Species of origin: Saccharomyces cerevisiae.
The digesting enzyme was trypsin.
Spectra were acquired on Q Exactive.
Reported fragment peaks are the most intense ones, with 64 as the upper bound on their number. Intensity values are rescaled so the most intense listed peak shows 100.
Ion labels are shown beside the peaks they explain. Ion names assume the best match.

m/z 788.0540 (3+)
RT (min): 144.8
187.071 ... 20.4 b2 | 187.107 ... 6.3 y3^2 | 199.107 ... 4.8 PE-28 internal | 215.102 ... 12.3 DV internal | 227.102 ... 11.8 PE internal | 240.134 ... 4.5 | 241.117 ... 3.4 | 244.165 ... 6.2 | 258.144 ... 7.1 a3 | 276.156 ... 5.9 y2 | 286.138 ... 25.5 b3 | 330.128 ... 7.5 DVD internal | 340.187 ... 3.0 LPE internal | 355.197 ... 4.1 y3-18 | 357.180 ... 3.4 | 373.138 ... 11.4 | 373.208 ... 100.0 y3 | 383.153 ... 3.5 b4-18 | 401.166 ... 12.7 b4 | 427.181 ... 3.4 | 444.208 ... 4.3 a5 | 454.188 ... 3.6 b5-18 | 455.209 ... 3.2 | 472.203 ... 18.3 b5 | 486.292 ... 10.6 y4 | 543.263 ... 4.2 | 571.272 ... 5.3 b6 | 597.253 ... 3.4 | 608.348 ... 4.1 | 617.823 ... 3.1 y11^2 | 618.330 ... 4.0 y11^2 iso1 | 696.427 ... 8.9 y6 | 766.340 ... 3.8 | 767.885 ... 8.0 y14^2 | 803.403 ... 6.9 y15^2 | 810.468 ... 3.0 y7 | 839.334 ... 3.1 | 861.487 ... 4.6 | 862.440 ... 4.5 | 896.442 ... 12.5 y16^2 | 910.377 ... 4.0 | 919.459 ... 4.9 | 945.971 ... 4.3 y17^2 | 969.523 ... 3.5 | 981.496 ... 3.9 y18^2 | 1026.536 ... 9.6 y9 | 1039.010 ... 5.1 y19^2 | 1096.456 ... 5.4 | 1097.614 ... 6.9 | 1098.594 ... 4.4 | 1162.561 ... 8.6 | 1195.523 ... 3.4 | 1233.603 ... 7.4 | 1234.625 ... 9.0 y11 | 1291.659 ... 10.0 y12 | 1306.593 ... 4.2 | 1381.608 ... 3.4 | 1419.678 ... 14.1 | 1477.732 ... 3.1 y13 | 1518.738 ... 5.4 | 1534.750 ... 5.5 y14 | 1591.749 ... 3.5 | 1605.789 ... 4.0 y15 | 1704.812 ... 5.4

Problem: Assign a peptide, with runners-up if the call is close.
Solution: {"ADVDAVWAGWGHASENPLLPEK": "high, 99%"}

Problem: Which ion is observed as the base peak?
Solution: Assignment for m/z 373.208: y3, i.e. the last 3 residues (PEK), charge 1+.

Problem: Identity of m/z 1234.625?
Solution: Peak at m/z 1234.625, assigned y11: the last 11 residues (HASENPLLPEK), charge 1+.

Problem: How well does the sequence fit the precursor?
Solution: That is an error of +0.5 ppm, since the calculated m/z is 788.0536.